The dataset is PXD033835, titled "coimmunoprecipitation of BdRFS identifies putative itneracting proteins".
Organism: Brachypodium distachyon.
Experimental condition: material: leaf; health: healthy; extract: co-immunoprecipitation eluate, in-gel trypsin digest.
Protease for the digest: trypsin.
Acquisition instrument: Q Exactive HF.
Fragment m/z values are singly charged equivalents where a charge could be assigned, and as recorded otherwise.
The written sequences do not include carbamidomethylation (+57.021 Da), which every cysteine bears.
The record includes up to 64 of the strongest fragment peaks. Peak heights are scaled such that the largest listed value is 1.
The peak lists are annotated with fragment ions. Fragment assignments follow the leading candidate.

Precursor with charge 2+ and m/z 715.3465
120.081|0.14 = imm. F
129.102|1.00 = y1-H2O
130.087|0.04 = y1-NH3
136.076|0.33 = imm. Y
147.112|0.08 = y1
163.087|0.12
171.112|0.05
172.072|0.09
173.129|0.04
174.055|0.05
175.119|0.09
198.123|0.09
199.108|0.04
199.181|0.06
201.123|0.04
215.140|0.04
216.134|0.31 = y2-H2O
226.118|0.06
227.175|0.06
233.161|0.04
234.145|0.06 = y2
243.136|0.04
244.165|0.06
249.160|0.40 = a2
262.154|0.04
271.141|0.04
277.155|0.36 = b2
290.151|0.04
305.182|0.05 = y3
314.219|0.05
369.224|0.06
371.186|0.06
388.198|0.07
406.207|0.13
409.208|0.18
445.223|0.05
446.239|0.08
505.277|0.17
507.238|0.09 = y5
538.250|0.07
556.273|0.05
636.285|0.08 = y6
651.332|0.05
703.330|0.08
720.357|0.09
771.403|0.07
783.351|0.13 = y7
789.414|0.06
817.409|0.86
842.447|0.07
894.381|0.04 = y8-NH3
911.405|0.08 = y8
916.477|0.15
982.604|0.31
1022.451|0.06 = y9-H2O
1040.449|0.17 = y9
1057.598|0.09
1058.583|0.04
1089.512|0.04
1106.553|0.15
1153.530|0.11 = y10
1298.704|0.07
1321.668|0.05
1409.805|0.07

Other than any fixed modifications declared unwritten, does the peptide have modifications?
Nope.

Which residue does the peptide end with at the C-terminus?
Lysine, written K.

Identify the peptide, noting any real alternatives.
LYIEQFESDASK
Confidence: very strong, 99%